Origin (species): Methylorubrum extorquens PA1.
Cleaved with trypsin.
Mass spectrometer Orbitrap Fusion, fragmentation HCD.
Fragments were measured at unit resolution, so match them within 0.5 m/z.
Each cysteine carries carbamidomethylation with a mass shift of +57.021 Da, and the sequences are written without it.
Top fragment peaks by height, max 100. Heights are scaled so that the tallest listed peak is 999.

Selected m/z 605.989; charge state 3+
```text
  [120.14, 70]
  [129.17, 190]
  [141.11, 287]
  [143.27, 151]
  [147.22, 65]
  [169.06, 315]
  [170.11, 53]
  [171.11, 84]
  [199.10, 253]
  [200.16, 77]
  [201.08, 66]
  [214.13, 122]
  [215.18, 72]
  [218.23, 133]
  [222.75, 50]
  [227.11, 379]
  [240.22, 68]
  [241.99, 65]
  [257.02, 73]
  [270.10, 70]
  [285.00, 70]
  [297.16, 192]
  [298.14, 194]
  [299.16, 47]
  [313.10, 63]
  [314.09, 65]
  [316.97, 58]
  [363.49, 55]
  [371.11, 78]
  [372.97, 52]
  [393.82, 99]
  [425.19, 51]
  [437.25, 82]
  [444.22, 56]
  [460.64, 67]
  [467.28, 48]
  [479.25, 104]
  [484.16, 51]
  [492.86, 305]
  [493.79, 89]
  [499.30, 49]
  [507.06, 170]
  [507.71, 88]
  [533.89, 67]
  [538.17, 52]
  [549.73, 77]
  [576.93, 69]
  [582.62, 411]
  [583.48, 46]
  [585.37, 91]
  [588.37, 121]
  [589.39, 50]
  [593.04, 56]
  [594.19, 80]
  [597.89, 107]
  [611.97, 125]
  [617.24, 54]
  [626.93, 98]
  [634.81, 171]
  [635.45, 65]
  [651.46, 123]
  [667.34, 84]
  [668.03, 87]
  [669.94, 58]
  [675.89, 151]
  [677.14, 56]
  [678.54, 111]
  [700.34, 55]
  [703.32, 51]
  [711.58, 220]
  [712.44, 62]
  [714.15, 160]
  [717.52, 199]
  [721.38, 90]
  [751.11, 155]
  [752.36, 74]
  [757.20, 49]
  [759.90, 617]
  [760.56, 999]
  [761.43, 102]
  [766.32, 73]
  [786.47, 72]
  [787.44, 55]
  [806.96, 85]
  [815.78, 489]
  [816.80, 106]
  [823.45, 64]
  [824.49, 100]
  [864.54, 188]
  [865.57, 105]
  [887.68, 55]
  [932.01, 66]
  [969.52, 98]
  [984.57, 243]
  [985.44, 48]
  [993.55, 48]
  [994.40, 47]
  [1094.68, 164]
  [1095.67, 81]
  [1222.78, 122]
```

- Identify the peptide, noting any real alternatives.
  APEPAQKTEFETAVVAK
Assignment confidence: confident, 99%
Not ruled out: nothing close

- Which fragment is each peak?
  immonium F = 120.14, y1-H2O = 129.17, a2 = 141.11, y1 = 147.22, b2 = 169.06, y2 = 218.23, b3 = 298.14, y14+++ = 507.06, y16+++ = 582.62, y6 = 588.37, y6 M+1 = 589.39, y11++ = 611.97, y12++ = 675.89, y13++ = 711.58, y7 = 717.52, y14++ = 759.90, b8 = 823.45, y15++ = 824.49, y8 = 864.54, y8 M+1 = 865.57, y9 = 993.55, y10 = 1094.68, y10 M+1 = 1095.67, y11 = 1222.78

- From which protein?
  PQQ-dependent aldose sugar dehydrogenase (Asd), signal peptide (yliI, A0A1P8QND1), residues 73 to 89; the same sequence is also encoded elsewhere (other genes: 2).

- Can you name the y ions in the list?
  y1, y2, y6, y7, y8, y9, y10, y11, y12, y13, y14, y15 and y16.

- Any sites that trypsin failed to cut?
  1, namely after K7.